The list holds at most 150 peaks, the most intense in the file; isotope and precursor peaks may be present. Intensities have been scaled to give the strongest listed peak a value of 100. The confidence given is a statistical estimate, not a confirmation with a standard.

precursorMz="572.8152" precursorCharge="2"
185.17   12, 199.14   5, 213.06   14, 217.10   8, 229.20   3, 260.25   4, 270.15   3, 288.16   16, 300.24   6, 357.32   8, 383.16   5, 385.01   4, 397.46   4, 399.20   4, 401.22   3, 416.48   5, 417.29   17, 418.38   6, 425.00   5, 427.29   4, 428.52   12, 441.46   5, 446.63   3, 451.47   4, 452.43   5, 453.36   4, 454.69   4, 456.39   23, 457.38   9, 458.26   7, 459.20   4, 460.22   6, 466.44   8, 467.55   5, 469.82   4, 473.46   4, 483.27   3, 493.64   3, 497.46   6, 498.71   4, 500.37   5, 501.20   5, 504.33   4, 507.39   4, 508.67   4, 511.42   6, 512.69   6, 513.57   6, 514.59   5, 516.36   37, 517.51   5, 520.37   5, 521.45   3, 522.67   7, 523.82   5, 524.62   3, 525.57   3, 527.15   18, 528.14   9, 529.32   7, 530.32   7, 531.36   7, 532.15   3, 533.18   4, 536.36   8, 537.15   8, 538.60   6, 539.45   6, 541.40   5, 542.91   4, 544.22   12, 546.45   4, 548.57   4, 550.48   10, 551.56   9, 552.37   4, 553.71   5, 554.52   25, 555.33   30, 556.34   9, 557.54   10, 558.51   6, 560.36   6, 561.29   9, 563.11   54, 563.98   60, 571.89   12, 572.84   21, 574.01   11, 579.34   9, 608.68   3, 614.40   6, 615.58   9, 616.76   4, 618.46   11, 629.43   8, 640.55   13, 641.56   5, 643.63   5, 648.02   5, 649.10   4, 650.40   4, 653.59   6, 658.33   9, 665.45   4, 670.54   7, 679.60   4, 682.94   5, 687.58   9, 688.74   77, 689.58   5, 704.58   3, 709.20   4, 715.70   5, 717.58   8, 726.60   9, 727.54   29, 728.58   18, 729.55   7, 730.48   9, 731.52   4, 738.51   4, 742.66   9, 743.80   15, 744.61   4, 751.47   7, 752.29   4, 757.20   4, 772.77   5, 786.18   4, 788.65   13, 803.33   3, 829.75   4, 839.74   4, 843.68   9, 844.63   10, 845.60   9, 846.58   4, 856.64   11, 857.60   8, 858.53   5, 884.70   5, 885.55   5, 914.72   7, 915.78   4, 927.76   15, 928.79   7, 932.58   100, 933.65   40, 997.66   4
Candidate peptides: {"LVSDDVVELR": "uncertain", "LVSDDVVEIR": "uncertain"}
These differ only by I and L, which have the same mass.
Observed mass: 1143.616 Da
Annotated peaks (first sequence): 185.17 is a2; 213.06 is b2; 288.16 is y2; 300.24 is b3; 417.29 is y3; 418.38 is y3 13C; 516.36 is y4; 517.51 is y4 13C; 563.98 is precursor-18^2; 615.58 is y5; 616.76 is y5 13C; 629.43 is b6; 730.48 is y6; 731.52 is y6 13C; 932.58 is y8; 933.65 is y8 13C

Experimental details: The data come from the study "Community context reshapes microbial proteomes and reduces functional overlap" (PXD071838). Proteins were digested with trypsin. The data were collected using CID fragmentation. The fragment scans are low resolution (about ±0.5 m/z).